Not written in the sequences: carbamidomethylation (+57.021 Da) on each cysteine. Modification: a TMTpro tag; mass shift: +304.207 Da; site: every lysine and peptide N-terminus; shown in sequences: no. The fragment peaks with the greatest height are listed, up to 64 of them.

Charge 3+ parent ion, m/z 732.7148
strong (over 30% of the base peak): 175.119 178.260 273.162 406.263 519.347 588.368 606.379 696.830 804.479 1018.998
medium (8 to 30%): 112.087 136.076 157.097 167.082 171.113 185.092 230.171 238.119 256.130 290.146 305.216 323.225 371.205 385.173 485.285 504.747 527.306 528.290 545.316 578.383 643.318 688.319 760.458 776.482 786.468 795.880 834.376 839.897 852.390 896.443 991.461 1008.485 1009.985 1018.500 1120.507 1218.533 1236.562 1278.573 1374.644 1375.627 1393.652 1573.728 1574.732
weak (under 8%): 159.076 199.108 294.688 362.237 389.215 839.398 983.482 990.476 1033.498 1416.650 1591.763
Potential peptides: {"TLSPTPSAEGYQDVRDR": "99%"}
Chemical formula: C87[13C]7H151N25[15N]2O33; Calculated mass: 2195.1143 Da; Mass error: +3.8 ppm; Matched intensity: 75%; Backbone bonds with an ion: 8 of 16; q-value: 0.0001; Source protein: Actin-binding LIM protein 1 (Ablim1, Q8K4G5); Position in protein: 473-489; Organism: Mus musculus; Order not fixed by the main ion series: P4-T5, P6-E9, G10-D13, V14-R15
Ion assignments: 112.087 immonium R-NH3, 136.076 immonium Y, 157.097 internal SP-CO, 159.076 internal SA, 167.082 internal SP-H2O, 171.113 internal PT-CO, 175.119 y1, 185.092 internal SP, 199.108 internal PT, 238.119 internal PSA-H2O, 256.130 internal PSA, 273.162 y4(2+), 290.146 y2, 305.216 intact tag, 371.205 internal DVR, 385.173 internal PSAE, 406.263 b1, 504.747 y8(2+), 519.347 b2, 527.306 y4-H2O, 528.290 y4-NH3, 545.316 y4, 578.383 a3, 588.368 b3-H2O, 606.379 b3, 643.318 y5-NH3, 688.319 y12-NH3(2+), 696.830 y12(2+), 776.482 a5, 786.468 b5-H2O, 795.880 y14(2+), 804.479 b5, 839.398 y15(2+), 839.897 y15(2+) iso1, 990.476 y8-H2O, 991.461 y8-NH3, 1008.485 y8, 1120.507 y9-NH3, 1278.573 y11-NH3, 1374.644 y12-H2O, 1375.627 y12-NH3, 1573.728 y14-NH3, 1574.732 y14-NH3 iso1

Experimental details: Material from Mus musculus was analysed. Sample conditions: material: heart. The protein sample was treated with trypsin for digestion. Peptides were fragmented with HCD and the spectra were recorded on Orbitrap Fusion Lumos.